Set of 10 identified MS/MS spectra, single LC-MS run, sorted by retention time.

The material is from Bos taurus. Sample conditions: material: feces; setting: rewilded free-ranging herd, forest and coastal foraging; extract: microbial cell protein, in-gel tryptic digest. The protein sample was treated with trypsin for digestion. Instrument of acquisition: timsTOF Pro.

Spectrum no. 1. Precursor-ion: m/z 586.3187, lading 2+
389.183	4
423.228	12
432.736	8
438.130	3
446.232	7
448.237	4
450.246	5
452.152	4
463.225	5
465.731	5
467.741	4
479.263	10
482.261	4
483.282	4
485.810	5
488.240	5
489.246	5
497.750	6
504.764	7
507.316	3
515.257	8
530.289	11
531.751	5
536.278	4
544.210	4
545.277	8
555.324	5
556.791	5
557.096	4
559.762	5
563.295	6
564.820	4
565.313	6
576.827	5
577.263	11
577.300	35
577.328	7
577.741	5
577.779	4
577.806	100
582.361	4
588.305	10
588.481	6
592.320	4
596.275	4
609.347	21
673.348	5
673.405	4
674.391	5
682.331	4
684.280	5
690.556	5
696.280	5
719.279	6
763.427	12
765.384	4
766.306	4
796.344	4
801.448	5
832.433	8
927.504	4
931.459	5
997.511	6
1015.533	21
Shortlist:
1. RPQQVPGYAR, 0.90
Mods: none
Bonds covered: 3 of 9
Marked peaks: internal-PGYA at 389.183, y5 at 563.295, precursor-NH3++ at 577.806, b5-NH3 at 592.320, b5 at 609.347, b7 at 763.427, y9 at 1015.533

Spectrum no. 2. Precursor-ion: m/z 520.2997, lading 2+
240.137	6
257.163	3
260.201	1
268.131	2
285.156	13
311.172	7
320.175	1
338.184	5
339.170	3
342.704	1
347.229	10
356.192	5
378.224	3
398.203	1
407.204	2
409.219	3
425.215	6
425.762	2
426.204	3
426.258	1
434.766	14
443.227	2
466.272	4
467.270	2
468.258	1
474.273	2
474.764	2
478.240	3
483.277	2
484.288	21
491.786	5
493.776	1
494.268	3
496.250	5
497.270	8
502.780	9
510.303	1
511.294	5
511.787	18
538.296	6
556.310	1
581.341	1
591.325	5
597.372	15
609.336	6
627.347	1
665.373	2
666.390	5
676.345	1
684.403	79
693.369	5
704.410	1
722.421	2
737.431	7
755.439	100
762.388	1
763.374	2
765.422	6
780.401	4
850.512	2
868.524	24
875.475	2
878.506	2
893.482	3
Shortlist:
1. GNLASIHSLK, 0.99
Mods: none
Bonds covered: 9 of 9
Marked peaks: a3 at 257.163, b3-NH3 at 268.131, b3 at 285.156, b4-H2O at 338.184, b4-NH3 at 339.170, y6++ at 342.704, y3 at 347.229, b4 at 356.192, y7++ at 378.224, internal-ASIH at 409.219, b5-H2O at 425.215, y8-H2O++ at 425.762, y8++ at 434.766, b5 at 443.227, y4-H2O at 466.272, y9-NH3++ at 483.277, y4 at 484.288, y9++ at 491.786, precursor-H2O++ at 511.294, precursor-NH3++ at 511.787, b6-H2O at 538.296, b6 at 556.310, y5 at 597.372, a7 at 665.373, y6-H2O at 666.390, b7-NH3 at 676.345, y6 at 684.403, b7 at 693.369, y7-H2O at 737.431, y7 at 755.439, b8-H2O at 762.388, b8-NH3 at 763.374, b8 at 780.401, y8-H2O at 850.512, y8 at 868.524, b9-H2O at 875.475, b9 at 893.482

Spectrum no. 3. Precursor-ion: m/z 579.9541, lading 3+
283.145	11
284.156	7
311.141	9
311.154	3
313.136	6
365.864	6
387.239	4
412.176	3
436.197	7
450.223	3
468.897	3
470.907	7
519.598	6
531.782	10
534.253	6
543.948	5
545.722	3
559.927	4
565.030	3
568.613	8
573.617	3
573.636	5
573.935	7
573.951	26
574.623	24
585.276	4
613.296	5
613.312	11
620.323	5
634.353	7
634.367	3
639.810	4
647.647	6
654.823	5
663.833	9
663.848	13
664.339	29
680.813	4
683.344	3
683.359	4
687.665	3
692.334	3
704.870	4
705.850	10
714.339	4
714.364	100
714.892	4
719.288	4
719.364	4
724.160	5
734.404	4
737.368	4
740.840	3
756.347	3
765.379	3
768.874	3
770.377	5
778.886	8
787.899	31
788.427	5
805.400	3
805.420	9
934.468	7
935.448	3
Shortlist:
1. YFTTYKENGPYNLK, 0.99
Mods: none
Bonds covered: 8 of 13
Marked peaks: a2 at 283.145, b2 at 311.141, y9++ at 531.782, precursor-H2O+++ at 573.951, y10++ at 613.312, y5 at 634.353, y11-H2O++ at 654.823, y11++ at 663.833, y12-NH3++ at 705.850, y12++ at 714.364, y13-H2O++ at 778.886, y13++ at 787.899, y7 at 805.420, y8 at 934.468

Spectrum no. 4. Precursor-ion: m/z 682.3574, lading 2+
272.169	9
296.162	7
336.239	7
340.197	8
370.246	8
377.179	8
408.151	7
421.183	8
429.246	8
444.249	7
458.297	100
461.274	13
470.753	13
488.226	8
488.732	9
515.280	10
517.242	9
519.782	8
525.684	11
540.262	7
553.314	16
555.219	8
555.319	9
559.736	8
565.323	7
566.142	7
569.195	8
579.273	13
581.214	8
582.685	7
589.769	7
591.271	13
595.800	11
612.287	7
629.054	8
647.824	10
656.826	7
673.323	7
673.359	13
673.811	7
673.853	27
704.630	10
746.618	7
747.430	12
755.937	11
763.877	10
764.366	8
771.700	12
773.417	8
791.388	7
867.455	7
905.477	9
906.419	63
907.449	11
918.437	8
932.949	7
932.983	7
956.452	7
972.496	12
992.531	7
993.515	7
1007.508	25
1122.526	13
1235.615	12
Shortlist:
1. KLDSAFEDPLTK, 0.99
Mods: none
Bonds covered: 7 of 11
Marked peaks: b4 at 444.249, y4 at 458.297, b5 at 515.280, y5-H2O at 555.319, precursor-H2O++ at 673.359, precursor-NH3++ at 673.853, b7 at 791.388, b8 at 906.419, y9 at 1007.508, y10 at 1122.526, y11 at 1235.615

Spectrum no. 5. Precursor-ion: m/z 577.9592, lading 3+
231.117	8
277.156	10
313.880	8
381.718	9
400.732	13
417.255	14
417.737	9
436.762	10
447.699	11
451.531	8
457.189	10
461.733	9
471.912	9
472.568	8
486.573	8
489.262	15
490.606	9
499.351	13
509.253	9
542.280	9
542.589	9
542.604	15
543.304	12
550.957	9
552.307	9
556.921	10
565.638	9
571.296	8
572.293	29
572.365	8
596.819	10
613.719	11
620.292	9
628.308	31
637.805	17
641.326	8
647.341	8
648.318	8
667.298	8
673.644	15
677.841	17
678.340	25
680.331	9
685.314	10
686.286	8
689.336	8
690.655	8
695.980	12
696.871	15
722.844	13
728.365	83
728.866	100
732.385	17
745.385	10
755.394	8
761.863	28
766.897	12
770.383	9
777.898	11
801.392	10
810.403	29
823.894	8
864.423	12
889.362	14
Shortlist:
1. LYTVDYLSNM[Oxidation]VGGRK, 0.90
Mods: oxidation on M10
Bonds covered: 6 of 14
Marked peaks: b2 at 277.156, y4 at 417.255, y9++ at 489.262, precursor-NH3+++ at 572.293, y11++ at 628.308, y12++ at 677.841, y12++ isotope at 678.340, y13++ at 728.365, y13++ isotope at 728.866, y14-NH3++ at 801.392, y8 at 864.423

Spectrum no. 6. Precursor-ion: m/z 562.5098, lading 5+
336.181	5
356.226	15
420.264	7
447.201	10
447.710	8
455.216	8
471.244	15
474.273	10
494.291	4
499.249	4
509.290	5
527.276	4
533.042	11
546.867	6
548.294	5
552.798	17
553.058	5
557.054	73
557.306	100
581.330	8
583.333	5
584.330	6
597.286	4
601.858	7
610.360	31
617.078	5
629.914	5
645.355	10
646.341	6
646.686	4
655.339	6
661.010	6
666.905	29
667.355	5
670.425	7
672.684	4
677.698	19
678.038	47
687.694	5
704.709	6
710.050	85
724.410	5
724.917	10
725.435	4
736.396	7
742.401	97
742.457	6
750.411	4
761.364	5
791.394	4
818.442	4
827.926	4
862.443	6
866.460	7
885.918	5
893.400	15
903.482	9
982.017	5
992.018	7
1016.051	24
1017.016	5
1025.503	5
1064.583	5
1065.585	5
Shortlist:
1. LLELDPPPKDNEDLGTRKPVSFTVK, 0.99
Mods: none
Bonds covered: 12 of 24
Marked peaks: internal-PPPK at 420.264, internal-ELDP at 455.216, internal-LELD at 471.244, y4 at 494.291, y5 at 581.330, b5 at 584.330, y11-NH3++ at 601.858, y11++ at 610.360, y17+++ at 645.355, y12++ at 666.905, y18+++ at 677.698, b18+++ at 678.038, y19+++ at 710.050, y13++ at 724.410, y20+++ at 742.401, y22+++ at 818.442, y16++ at 903.482, y18++ at 1016.051, y19++ at 1064.583

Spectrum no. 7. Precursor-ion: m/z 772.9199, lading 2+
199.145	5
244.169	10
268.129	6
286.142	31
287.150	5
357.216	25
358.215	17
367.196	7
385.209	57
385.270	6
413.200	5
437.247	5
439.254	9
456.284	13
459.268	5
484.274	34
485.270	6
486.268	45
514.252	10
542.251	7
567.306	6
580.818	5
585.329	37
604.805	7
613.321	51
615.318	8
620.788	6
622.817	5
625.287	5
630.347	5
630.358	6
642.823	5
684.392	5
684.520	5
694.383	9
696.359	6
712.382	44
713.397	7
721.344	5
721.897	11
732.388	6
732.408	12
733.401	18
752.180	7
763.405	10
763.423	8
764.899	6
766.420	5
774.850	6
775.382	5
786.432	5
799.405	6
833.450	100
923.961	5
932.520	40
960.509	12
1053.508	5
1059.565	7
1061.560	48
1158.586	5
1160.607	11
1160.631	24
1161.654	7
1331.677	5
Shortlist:
1. VGEVVEVTFVGANPK, 0.99
Mods: none
Bonds covered: 10 of 14
Marked peaks: internal-VV at 199.145, y2 at 244.169, b3-H2O at 268.129, b3 at 286.142, a4 at 357.216, y3 at 358.215, b4-H2O at 367.196, b4 at 385.209, a5 at 456.284, b5 at 484.274, y5 at 486.268, y11++ at 580.818, y6 at 585.329, b6 at 613.321, y12++ at 630.358, a7 at 684.392, b7-H2O at 694.383, b7 at 712.382, y7 at 732.408, y8 at 833.450, y9 at 932.520, b9 at 960.509, b10 at 1059.565, y10 at 1061.560, y11 at 1160.631

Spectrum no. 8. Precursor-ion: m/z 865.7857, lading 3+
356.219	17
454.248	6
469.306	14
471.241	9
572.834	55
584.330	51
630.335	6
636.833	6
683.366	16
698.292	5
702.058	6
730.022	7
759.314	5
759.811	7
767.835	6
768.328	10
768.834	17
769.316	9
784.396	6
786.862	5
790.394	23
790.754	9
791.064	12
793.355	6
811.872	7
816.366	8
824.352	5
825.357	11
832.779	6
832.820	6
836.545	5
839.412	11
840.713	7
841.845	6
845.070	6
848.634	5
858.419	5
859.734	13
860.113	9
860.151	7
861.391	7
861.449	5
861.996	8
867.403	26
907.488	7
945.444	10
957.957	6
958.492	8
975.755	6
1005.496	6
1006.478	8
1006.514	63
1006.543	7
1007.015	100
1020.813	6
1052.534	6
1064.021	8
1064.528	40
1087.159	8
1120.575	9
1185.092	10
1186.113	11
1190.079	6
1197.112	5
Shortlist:
1. LLELDPTPNDDLDPGTRKPVSFR, 0.90
Mods: none
Bonds covered: 5 of 22
Marked peaks: b3 at 356.219, b4 at 469.306, y10++ at 572.834, b5 at 584.330, y21+++ at 790.394, precursor-NH3+++ at 860.113, y18++ at 1006.514, y18++ isotope at 1007.015, y19++ at 1064.021, y20++ at 1120.575, y21++ at 1185.092

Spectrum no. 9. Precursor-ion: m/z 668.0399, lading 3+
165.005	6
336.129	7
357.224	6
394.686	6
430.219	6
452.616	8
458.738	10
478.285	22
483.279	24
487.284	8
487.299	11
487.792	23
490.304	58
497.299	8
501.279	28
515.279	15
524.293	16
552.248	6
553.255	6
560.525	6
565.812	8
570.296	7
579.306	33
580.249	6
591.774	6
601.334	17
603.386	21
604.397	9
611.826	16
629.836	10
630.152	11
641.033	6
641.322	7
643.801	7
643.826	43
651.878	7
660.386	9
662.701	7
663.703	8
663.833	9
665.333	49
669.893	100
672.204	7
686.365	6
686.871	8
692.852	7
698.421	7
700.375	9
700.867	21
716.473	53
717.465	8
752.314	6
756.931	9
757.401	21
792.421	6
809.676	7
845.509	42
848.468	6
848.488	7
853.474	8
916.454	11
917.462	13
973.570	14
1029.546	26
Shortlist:
1. LKEFM[Oxidation]PPGLQELIPFVK, 0.99
Mods: oxidation on M5
Bonds covered: 8 of 16
Marked peaks: b7++ at 430.219, b8++ at 458.738, y8-H2O++ at 478.285, y8++ at 487.284, y4 at 490.304, b4-NH3 at 501.279, b9++ at 515.279, internal-KEFM[Oxidation] at 552.248, b10-H2O++ at 570.296, b10++ at 579.306, b5-CH4SO at 601.334, y5 at 603.386, b11++ at 643.826, y12-H2O++ at 660.386, b5 at 665.333, b12++ at 700.375, y6 at 716.473, y7 at 845.509, b8 at 916.454, b8 isotope at 917.462, y8 at 973.570, b9 at 1029.546

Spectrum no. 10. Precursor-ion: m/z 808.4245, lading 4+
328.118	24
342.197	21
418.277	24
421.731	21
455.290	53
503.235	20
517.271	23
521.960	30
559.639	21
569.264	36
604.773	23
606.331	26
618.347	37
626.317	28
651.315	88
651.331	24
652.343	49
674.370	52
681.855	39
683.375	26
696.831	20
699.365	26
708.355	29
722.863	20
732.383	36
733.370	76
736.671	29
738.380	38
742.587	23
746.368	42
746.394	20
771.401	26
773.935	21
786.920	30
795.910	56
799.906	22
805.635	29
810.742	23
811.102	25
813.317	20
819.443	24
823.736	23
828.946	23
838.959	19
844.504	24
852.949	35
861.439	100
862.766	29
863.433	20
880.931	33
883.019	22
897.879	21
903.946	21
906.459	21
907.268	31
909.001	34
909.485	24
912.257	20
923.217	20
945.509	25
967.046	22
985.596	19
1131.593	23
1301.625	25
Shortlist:
1. VLELPYEGKDLSM[Oxidation]VILLPDDIQDEATGLK, 0.90
Mods: oxidation on M13
Bonds covered: 9 of 28
Marked peaks: b3 at 342.197, b4 at 455.290, y6 at 618.347, y12++ at 651.315, y7 at 733.370, b13++ at 746.368, b14++ at 795.910, y8 at 861.439, b16++ at 909.001, y12 at 1301.625